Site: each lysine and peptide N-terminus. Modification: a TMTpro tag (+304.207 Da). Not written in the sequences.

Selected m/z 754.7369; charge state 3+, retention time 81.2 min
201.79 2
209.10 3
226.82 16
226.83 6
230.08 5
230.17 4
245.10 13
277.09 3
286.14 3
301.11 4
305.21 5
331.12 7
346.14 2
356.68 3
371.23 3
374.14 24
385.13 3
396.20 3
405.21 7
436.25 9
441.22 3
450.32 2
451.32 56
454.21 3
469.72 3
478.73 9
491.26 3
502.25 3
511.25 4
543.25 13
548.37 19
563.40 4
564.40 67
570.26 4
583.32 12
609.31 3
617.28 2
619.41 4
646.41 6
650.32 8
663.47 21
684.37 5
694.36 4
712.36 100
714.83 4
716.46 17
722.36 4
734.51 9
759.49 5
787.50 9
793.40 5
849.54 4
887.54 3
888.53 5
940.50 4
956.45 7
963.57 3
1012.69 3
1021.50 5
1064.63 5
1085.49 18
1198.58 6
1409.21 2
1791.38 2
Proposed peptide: MFEPM(+15.99)ELTNDAVIK, near certain, 99%
Formula: C88[13C]14H166N18[15N]4O30S2
Error: -1.9 ppm
Cleavages seen: 12 of 13
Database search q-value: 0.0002
Neutral mass: 2261.189 Da
Residues whose order the peaks leave open: P4-M5
What each peak is:
  712.36 b3
  564.40 y2
  451.32 y1
  374.14 internal EPM(+15.99)
  663.47 y3
  1085.49 b6
  245.10 internal PM(+15.99)
  583.32 b2
  436.25 b1
  734.51 y4
  331.12 internal TND
  956.45 b5
  1198.58 b7
  230.08 internal ND
  1021.50 b6-CH4SO
  684.37 a3
  1064.63 y7
  305.21 intact tag
  849.54 y5
  301.11 internal NDA
  694.36 b3-H2O
  286.14 internal DAV
  963.57 y6
  277.09 internal M(+15.99)E

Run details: Digestion: trypsin. What were the spectra measured on? Orbitrap Fusion Lumos.